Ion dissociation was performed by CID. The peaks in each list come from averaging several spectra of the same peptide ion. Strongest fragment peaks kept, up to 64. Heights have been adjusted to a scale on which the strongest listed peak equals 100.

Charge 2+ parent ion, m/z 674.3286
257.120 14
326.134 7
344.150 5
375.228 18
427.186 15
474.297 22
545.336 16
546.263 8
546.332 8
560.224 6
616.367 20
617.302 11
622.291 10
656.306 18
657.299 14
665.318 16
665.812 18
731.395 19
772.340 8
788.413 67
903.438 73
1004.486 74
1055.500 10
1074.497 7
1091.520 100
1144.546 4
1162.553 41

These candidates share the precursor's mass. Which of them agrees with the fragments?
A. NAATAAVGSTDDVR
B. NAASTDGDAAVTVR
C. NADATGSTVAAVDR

B fits best. Match counts for b and y ions: 6 for A, 15 for B and 3 for C.

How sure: very high, 99%
Ions assigned: 257.12 (b3), 344.15 (b4), 375.23 (y3), 427.19 (b5-H2O), 474.30 (y4), 545.34 (y5), 546.26 (y11++), 546.33 (y5 iso1), 560.22 (b6), 616.37 (y6), 617.30 (y13++), 665.32 (prec-H2O++), 665.81 (prec-NH3++), 731.40 (y7), 788.41 (y8), 903.44 (y9), 1004.49 (y10), 1091.52 (y11), 1144.55 (y12-H2O), 1162.55 (y12)